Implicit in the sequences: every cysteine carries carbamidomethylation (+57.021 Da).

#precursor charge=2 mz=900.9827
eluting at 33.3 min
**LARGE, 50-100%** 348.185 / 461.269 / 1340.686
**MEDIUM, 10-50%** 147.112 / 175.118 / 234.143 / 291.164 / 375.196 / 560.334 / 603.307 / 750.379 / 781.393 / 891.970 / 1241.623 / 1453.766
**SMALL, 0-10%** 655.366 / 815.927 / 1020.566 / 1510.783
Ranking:
1) AVNNPERPYTVVLGGSK (prob. 0.99)
Chemical formula: C79H129N23O25
Monoisotopic mass: 1799.9530 Da
Error: -1.2 ppm
Matched intensity: 79%
Precursor neutral mass: 1799.951 Da
Fragment assignments:
| m/z | ion |
|---|---|
| 147.112 | y1 |
| 234.143 | y2 |
| 291.164 | y3 |
| 348.185 | y4 |
| 461.269 | y5 |
| 560.334 | y6 |
| 781.393 | b7 |
| 815.927 | y15^2 |
| 891.970 | precursor-18^2 |
| 1020.566 | y10 |
| 1241.623 | b11 |
| 1340.686 | b12 |
| 1453.766 | b13 |
| 1510.783 | b14 |

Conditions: Sample details: organism: Homo sapiens; material: dental calculus (ancient). Proteins were cut into peptides with trypsin. MS used: Q Exactive HF.